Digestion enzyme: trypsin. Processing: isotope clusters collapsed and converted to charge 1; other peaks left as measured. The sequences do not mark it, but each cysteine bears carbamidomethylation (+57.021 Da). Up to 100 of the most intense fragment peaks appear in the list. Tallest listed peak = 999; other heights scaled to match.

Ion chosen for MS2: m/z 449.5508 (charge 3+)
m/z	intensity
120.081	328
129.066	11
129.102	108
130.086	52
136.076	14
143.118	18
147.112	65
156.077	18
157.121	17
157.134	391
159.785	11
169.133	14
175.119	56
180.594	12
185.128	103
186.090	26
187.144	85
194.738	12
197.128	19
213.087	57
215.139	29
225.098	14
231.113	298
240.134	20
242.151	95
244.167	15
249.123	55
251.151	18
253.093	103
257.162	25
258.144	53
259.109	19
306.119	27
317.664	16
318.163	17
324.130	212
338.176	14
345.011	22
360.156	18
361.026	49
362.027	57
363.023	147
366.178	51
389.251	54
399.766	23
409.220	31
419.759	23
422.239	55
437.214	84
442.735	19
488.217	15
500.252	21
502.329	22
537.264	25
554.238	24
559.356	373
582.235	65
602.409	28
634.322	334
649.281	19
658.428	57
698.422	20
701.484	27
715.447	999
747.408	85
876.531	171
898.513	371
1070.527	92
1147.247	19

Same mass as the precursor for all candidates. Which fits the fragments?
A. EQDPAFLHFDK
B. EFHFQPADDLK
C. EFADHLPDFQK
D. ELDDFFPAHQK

Which one? C, EFADHLPDFQK.

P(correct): 0.99
Peak identities:
  120.081 F immonium
  129.102 y1-H2O
  130.086 y1-NH3
  147.112 y1
  249.123 a2
  257.162 y2-H2O
  258.144 y2-NH3
  259.109 b2-H2O
  317.664 y5^2
  324.130 internal ADH
  360.156 internal PDF
  366.178 internal DHL
  422.239 y3
  437.214 internal ADHL
  442.735 y7^2
  488.217 internal PDFQ
  500.252 y8^2
  537.264 y4
  582.235 b5-H2O
  634.322 y5
  747.408 y6
  1070.527 y9